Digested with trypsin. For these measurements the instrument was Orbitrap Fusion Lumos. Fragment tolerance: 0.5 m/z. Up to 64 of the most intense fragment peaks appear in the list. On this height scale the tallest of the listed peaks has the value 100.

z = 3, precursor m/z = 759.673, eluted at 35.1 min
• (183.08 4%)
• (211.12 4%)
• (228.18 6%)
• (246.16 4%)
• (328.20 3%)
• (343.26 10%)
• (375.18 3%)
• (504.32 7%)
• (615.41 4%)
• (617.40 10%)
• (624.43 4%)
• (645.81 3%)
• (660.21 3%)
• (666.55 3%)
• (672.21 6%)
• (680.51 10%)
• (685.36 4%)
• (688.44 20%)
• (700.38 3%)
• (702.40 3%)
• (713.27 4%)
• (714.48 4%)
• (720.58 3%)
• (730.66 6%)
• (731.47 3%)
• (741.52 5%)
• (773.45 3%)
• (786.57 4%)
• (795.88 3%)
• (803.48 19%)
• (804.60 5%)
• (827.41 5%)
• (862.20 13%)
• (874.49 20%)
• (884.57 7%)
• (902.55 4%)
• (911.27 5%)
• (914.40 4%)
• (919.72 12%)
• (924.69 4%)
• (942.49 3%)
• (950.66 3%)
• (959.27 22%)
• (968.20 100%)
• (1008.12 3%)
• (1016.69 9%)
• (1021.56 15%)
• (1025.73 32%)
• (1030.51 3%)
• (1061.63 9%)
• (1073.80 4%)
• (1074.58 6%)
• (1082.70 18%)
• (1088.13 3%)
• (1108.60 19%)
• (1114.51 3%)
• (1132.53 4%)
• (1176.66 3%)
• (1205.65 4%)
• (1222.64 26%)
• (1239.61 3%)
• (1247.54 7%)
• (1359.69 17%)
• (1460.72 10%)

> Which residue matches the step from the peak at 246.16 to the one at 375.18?
A difference of 129.02 is observed; it matches glutamate (E), residue mass 129.04.

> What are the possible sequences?
  LNDPDDFTHNSFADALEEAR (prob. 99%)

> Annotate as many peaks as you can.
968.20	y17(2+)
1025.73	y18(2+)
1222.64	y11
959.27	y17-H2O(2+)
874.49	y8
688.44	y6
1108.60	y10
803.48	y7
1082.70	y19(2+)
1359.69	y12
1021.56	y9
862.20	y15(2+)
919.72	y16(2+)
343.26	b3
1460.72	y13
680.51	y12(2+)
617.40	y5
1016.69	b18(2+) or y18-H2O(2+)
504.32	y4
246.16	y2
211.12	b2-NH3
1205.65	y11-NH3
375.18	y3
702.40	b12(2+)

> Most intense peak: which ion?
It is y17(2+) at m/z 968.20: the last 17 residues (PDDFTHNSFADALEEAR), charge 2+.

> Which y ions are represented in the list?
y2, y3, y4, y5, y6, y7, y8, y9, y10, y11, y12, y13, y15, y16, y17, y18 and y19.